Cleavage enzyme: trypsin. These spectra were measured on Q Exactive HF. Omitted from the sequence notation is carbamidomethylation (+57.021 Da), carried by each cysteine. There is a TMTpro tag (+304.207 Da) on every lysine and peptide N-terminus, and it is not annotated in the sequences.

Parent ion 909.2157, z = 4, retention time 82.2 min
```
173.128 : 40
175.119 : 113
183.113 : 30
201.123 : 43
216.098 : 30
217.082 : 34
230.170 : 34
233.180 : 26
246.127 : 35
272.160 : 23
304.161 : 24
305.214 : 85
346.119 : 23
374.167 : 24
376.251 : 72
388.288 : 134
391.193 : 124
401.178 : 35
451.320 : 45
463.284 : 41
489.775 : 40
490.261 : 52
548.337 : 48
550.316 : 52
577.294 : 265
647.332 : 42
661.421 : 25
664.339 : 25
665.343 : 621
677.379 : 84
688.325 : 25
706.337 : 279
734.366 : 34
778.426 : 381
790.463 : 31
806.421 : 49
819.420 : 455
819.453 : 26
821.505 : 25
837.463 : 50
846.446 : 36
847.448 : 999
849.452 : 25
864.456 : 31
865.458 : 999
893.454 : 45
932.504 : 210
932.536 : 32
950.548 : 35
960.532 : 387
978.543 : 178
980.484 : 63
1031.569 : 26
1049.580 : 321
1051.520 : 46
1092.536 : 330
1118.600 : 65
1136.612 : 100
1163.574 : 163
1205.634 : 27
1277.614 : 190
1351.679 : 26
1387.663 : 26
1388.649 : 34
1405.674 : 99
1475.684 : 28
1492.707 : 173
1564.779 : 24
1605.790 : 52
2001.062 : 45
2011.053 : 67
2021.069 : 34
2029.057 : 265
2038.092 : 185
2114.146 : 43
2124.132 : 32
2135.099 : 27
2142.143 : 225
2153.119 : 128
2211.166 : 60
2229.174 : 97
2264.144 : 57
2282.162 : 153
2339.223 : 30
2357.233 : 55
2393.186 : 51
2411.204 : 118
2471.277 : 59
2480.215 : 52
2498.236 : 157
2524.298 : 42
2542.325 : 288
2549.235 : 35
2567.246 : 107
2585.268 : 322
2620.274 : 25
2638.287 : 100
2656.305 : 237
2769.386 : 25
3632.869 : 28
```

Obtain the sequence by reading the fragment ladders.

The 4+ precursor ion, m/z 909.2157, has neutral mass 3632.834 Da.

y ions: C-terminus first, starting mass water plus a proton (19.018):
y1 175.119: +156.101 = R
y2 304.161: +129.042 = E
y3 391.193: +87.032 = S
y4 490.261: +99.068 = V
y5 577.294: +87.033 = S
y6 706.337: +129.043 = E
y7 819.420: +113.083 = L/I
y8 932.504: +113.084 = L/I
y9 1092.536: +160.032 = C(+57.02)
y10 1163.574: +71.038 = A
y11 1277.614: +114.040 = N
y12 1405.674: +128.060 = Q
y13 1492.707: +87.033 = S
y14 1605.790: +113.083 = L/I
y15 2038.092: +432.302 = K(+304.21)
y16 2153.119: +115.027 = D
y17 2282.162: +129.043 = E
y18 2411.204: +129.042 = E
y19 2498.236: +87.032 = S
y20 2585.268: +87.032 = S
y21 2656.305: +71.037 = A
y22 2769.386: +113.081 = L/I
Last y -> MH+ (whole peptide): 864.45 = an unread stretch

b ions: N-terminus first, starting mass one proton (1.007):
b1 376.251: +375.244 = A with the terminal +304.21
b2 463.284: +87.033 = S
b3 550.316: +87.032 = S
b4 665.343: +115.027 = D
b5 778.426: +113.083 = L/I
b6 865.458: +87.032 = S
b7 978.543: +113.085 = L/I
b8 1049.580: +71.037 = A
b9 1136.612: +87.032 = S
b(n) 2029.057: +892.445 = an unread stretch
b(n) 2142.143: +113.086 = L/I
b(n) 2229.174: +87.031 = S
b(n) 2357.233: +128.059 = Q
b(n) 2471.277: +114.044 = N
b(n) 2542.325: +71.048 = A

The spectrum matches ASSDLSIASSEEDKLSQNACILESVSER, whose calculated mass is 3632.834 Da. The steps do not tell L from I, so the letters chosen there are not shown by the ladders.

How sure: secure, 99%
Fragment matches: y1 (175.12), y2 (304.16), y3 (391.19), y4 (490.26), y5 (577.29), y6 (706.34), y7 (819.42), y8 (932.50), y9 (1092.54), y10 (1163.57), y11 (1277.61), y12 (1405.67), y13 (1492.71), y14 (1605.79), y15 (2038.09), y16 (2153.12), y17 (2282.16), y18 (2411.20), y19 (2498.24), y20 (2585.27), y21 (2656.31), y22 (2769.39), b1 (376.25), b2 (463.28), b3 (550.32), b4 (665.34), b5 (778.43), b6 (865.46), b7 (978.54), b8 (1049.58), b9 (1136.61), b14 (2029.06), b15 (2142.14), b16 (2229.17), b17 (2357.23), b18 (2471.28), b19 (2542.33), b20++ (1351.68), y3-NH3 (374.17), y6-H2O (688.33), y12-H2O (1387.66), y12-NH3 (1388.65), y13-NH3 (1475.68), y15-NH3 (2021.07), y16-H2O (2135.10), y17-H2O (2264.14), y18-H2O (2393.19), y19-H2O (2480.22), y20-H2O (2567.25), y21-H2O (2638.29), b4-H2O (647.33), b6-H2O (847.45), b7-H2O (960.53), b8-H2O (1031.57), b9-H2O (1118.60), b10-H2O (1205.63), b14-H2O (2011.05), b15-H2O (2124.13), b16-H2O (2211.17), b17-H2O (2339.22), b19-H2O (2524.30), a6 (837.46), a7 (950.55), a14 (2001.06), a15 (2114.15), int(LS-CO) (173.13), int(LS-H2O) (183.11), int(LS) (201.12), int(SQ) (216.10), int(SE) (217.08), int(SIA) (272.16), int(NAC) (346.12), int(SQNA) (401.18), int(DK) (548.34), int(DKL) (661.42), int(EDK) (677.38), int(EDKL) (790.46), int(EEDK) (806.42), tag ion (305.21)